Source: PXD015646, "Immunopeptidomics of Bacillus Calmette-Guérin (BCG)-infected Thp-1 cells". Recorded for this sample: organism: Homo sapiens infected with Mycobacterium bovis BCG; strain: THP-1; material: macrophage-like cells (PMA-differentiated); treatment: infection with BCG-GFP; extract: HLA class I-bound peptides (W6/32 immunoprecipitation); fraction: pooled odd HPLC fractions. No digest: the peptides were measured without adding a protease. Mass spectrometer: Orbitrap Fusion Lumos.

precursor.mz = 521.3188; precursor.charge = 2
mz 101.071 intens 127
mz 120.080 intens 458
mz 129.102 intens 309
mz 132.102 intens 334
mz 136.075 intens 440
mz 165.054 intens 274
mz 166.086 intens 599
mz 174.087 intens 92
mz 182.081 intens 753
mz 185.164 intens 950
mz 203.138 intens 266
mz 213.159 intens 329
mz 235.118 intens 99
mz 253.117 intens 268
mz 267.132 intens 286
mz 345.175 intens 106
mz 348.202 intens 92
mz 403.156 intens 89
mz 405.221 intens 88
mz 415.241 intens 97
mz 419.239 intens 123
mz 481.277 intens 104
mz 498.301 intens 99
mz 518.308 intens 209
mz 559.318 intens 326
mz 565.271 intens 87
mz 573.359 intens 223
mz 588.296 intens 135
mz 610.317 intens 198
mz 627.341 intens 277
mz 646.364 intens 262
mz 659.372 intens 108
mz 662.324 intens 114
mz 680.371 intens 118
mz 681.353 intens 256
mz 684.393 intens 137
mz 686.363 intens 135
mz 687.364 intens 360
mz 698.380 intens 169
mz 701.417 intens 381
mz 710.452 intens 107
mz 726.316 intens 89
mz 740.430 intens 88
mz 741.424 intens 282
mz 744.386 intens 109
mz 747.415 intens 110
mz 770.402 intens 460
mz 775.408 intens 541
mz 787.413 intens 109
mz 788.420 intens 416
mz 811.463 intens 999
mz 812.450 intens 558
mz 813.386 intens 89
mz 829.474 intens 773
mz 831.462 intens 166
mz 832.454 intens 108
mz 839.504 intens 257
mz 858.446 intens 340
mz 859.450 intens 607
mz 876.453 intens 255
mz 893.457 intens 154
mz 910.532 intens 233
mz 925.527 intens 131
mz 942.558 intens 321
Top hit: VLQQKLEAI
Chance of being right: 99%
Calculated monoisotopic mass: 1040.6230 Da
Error: +0.0 ppm
Cleavages seen: 7 of 8
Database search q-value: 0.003
Source protein: Ubiquitin carboxyl-terminal hydrolase 14 (USP14, P54578)
What each peak is: 101.071 (Imm-Q) | 132.102 (y1) | 185.164 (a2) | 203.138 (y2) | 213.159 (b2) | 415.241 (y7²⁺) | 498.301 (internal-LQQK) | 573.359 (y5) | 684.393 (y6-NH3) | 701.417 (y6) | 710.452 (b6) | 811.463 (y7-H2O) | 812.450 (y7-NH3) | 829.474 (y7) | 910.532 (b8) | 925.527 (y8-NH3) | 942.558 (y8)
Probable second peptide in the scan: LPHAVQETF (2+, m/z 521.27): 166.086 (y1) | 267.132 (y2) | 348.202 (b3) | 419.239 (b4) | 518.308 (b5) | 646.364 (b6) | 775.408 (b7) | 876.453 (b8)